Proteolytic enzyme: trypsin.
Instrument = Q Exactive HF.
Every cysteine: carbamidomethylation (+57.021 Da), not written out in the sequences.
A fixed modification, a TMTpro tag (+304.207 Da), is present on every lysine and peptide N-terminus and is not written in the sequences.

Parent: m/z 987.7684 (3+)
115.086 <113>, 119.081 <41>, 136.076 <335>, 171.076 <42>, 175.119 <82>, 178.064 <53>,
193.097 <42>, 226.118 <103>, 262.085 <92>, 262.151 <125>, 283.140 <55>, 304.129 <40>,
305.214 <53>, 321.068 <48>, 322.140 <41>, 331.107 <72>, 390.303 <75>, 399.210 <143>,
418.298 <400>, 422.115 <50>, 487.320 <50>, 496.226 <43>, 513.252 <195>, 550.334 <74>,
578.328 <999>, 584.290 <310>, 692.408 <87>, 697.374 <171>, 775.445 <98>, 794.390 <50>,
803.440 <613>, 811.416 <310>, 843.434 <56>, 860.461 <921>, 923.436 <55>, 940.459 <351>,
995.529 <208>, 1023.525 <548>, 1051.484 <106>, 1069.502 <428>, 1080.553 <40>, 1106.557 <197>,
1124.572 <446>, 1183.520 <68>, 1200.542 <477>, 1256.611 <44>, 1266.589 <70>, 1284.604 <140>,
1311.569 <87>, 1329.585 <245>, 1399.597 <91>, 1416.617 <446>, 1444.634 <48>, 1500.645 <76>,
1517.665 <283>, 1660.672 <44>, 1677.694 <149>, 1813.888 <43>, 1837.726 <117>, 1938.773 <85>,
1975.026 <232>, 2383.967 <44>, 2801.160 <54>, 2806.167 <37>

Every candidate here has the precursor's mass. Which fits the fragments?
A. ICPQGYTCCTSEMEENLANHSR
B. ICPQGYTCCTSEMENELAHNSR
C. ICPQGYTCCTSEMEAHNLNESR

The answer is A. b and y ions with a match: 25 for A, 23 for B and 20 for C.

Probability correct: 99%
Peak annotations: Y immonium 136.076, y1 175.119, PQ internal 226.118, TC internal 262.085, y2 262.151, PQG internal 283.140, GYT-H2O internal 304.129, tag ion 305.214, CC internal 321.068, GYT internal 322.140, a1 390.303, y3 399.210, b1 418.298, TCC internal 422.115, y4-NH3 496.226, y4 513.252, a2 550.334, b2 578.328, y5 584.290, y6 697.374, a4 775.445, y7-NH3 794.390, b4 803.440, y7 811.416, b5-NH3 843.434, b5 860.461, y8-NH3 923.436, y8 940.459, a6 995.529, b6 1023.525, y9-H2O 1051.484, y9 1069.502, b7-H2O 1106.557, b7 1124.572, y10-NH3 1183.520, y10 1200.542, a8 1256.611, b8-H2O 1266.589, b8 1284.604, y11-H2O 1311.569, y11 1329.585, y12-NH3 1399.597, y12 1416.617, b9 1444.634, y13-NH3 1500.645, y13 1517.665, y14-NH3 1660.672, y14 1677.694, y15 1837.726, y16 1938.773, y20 2383.967